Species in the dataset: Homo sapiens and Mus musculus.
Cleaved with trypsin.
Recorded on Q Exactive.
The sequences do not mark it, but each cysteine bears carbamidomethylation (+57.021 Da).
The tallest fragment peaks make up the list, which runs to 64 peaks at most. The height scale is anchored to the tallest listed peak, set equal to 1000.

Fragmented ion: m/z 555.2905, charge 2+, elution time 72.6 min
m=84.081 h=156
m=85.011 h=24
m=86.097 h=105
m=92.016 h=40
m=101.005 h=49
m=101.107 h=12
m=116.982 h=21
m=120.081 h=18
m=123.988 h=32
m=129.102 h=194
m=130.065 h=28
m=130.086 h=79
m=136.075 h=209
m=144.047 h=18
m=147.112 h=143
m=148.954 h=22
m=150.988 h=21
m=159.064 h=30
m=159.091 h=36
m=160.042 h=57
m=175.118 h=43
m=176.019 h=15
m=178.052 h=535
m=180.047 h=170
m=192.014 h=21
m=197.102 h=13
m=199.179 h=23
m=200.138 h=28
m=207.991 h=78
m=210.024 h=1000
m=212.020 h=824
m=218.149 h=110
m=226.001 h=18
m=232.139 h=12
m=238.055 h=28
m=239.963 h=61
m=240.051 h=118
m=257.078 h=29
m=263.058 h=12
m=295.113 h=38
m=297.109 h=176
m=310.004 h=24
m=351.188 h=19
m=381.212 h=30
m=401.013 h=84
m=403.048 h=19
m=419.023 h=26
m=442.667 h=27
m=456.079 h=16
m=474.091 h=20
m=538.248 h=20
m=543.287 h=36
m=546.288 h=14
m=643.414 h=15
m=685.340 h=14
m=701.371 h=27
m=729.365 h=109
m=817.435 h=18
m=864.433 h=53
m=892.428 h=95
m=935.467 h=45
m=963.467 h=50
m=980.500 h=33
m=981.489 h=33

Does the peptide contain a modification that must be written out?
No modification to report.

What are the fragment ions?
y1 +K: 147.11
y2 +A: 218.15
y3 +Y: 381.21
b5: 543.29
b6 +W: 729.37
b7 +Y: 892.43
b8 +A: 963.47
y1-18: 129.10
y1-17: 130.09
y2-18: 200.14
b2-17: 197.10
a6: 701.37
a7: 864.43
a8: 935.47
parent-18^2: 546.29
Imm-K-17: 84.08
Imm-L/I: 86.10
Imm-K: 101.11
Imm-Y: 136.08
Imm-W: 159.09

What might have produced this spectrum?
GRDLTWYAK
Confidence in the match: 99%
Lower-ranked matches: none in contention

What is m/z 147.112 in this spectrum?
The ion y1 accounts for m/z 147.112: the last residue (K), charge 1+.

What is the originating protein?
Multiple myeloma tumor-associated protein 2 (MMTAG2, Q9BU76, Homo sapiens), residues 45 to 53; the same sequence is also encoded elsewhere (other genes: 1).

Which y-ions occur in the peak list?
y1, y2 and y3.

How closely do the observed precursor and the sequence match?
Error in ppm: -0.1 (calculated m/z 555.2905).